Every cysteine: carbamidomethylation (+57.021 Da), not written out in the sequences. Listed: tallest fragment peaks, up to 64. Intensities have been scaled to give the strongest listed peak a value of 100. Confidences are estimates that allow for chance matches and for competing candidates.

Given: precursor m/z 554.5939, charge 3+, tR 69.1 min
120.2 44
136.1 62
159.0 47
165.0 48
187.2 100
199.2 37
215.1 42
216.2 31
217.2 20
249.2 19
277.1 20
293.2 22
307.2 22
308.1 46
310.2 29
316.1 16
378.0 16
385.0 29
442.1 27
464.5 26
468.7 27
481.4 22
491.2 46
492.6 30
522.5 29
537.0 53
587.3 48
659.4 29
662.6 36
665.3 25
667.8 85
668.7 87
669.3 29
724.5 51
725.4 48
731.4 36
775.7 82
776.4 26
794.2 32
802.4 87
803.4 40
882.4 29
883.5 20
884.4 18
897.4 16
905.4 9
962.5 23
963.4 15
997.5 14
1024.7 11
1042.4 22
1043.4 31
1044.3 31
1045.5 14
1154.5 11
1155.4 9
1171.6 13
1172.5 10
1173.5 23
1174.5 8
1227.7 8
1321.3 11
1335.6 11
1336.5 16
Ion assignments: {"120.2": "imm(F)", "136.1": "imm(Y)", "187.2": "a2", "215.1": "b2", "310.2": "b3-18", "442.1": "y7(2+)", "491.2": "y4 or b4", "667.8": "y10(2+)", "724.5": "y11(2+)", "882.4": "y7", "883.5": "y7 isotope", "1042.4": "y8", "1171.6": "b9 or y9"}
Peptide call: ITLYECEDFMGRK, probability 0.99
Mods: only the fixed ones
Matched intensity: 28%
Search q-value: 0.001
Source protein: Beta-crystallin A2 (cryba2b, Q45FX9)
Order not fixed by the main ion series: I1-T2, Y4-E5, E7-K13

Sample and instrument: The analysed material came from Danio rerio. Conditions of this sample: material: extracellular vesicles. The proteins underwent trypsin digestion. Fragmentation by HCD; spectra measured on LTQ Orbitrap. The fragment scans are low resolution (about ±0.5 m/z).